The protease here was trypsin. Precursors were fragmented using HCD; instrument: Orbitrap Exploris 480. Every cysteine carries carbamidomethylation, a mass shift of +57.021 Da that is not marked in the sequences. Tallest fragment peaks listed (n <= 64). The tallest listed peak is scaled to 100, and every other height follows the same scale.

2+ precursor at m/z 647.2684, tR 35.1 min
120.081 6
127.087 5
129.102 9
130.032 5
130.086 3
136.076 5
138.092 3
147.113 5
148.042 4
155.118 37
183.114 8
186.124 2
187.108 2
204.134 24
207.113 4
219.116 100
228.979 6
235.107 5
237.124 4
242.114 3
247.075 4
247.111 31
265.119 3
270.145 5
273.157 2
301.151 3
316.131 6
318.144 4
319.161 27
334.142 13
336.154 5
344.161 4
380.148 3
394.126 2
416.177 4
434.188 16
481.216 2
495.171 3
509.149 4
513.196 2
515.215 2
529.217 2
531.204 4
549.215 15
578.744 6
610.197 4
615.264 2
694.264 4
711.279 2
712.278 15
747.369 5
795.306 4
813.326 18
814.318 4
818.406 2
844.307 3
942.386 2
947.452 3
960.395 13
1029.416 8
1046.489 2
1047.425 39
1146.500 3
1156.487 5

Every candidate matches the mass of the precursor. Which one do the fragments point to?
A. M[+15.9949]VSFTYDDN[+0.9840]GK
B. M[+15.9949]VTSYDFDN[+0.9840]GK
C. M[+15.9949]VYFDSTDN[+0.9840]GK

Select A (M[+15.9949]VSFTYDDN[+0.9840]GK). Tally of matched b and y ions: 13 for A, 7 for B and 7 for C.

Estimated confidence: very strong
Peak assignments: 219.12: a2 | 1047.43: y9 | 247.11: b2 | 319.16: y3 | 204.13: y2 | 813.33: y7 | 434.19: y4 | 712.28: y6 | 549.22: y5 | 960.40: y8 | 334.14: b3 | 129.10: y1-H2O | 183.11: b2-CH4SO | 1029.42: y9-H2O | 120.08: imm. F | 316.13: b3-H2O | 147.11: y1 | 270.15: b3-CH4SO | 136.08: imm. Y | 336.15: internal SFT | 235.11: internal SF | 531.20: y5-H2O | 416.18: y4-H2O | 237.12: internal TY-CO | 207.11: internal SF-CO | 694.26: y6-H2O | 509.15: internal YDDN[+0.9840] | 318.14: internal SFT-H2O | 301.15: y3-H2O | 1146.50: y10 | 130.09: y1-NH3 | 380.15: internal TYD | 265.12: internal TY | 495.17: internal TYDD | 394.13: internal YDD | 942.39: y8-H2O | 186.12: y2-H2O | 187.11: y2-NH3 | 515.22: y9-H2O++ | 481.22: b4